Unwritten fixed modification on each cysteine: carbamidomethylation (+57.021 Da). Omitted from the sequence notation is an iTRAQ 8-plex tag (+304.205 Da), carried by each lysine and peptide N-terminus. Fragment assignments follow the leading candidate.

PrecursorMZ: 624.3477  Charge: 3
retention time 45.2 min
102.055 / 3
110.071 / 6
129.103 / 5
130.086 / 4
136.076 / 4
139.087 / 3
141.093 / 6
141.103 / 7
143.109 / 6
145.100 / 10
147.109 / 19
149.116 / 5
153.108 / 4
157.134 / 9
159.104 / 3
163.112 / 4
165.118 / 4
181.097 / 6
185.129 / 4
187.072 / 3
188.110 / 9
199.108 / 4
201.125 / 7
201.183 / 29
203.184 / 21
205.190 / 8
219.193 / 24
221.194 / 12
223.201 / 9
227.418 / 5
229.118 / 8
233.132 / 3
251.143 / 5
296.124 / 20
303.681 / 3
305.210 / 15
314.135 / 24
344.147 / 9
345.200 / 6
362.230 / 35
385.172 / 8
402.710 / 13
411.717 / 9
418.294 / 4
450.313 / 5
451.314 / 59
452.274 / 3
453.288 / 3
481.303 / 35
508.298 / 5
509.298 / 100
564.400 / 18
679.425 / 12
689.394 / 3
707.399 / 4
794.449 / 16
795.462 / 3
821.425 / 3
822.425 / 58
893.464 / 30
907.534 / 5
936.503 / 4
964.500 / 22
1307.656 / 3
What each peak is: {"y1 +K": 451.314, "y2 +I": 564.400, "y3 +D": 679.425, "y4 +D": 794.449, "y5 +L": 907.534, "b1 +G": 362.230, "b2 +F": 509.298, "b4 +PT": 707.399, "b5 +D": 822.425, "b6 +A": 893.464, "b7 +A": 964.500, "b4-H2O": 689.394, "a2": 481.303, "a7": 936.503, "int AL-CO": 157.134, "int PT-H2O": 181.097, "int AL": 185.129, "int DA": 187.072, "int PT": 199.108, "int LD": 229.118, "int PTD-H2O": 296.124, "int PTD": 314.135, "int PTDA": 385.172, "cleaved tag": 305.210}
Putative peptide: GFPTDAALDDIK - 0.99
Calculated mass: 1870.0298 Da | Precursor error: -4.5 ppm | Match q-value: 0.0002 | Observed mass: 1870.021 Da | Order not shown by the fragments: P3-T4

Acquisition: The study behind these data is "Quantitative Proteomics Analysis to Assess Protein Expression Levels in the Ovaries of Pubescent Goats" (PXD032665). organism=Capra hircus. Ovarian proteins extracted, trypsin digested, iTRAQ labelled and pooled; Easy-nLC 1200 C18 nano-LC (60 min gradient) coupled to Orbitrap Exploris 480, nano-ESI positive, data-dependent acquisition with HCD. Recorded for this sample: strain: Anhui white goat; material: ovary; itraq mix: prepubertal and pubertal ovaries. Enzymatic digestion was performed using trypsin.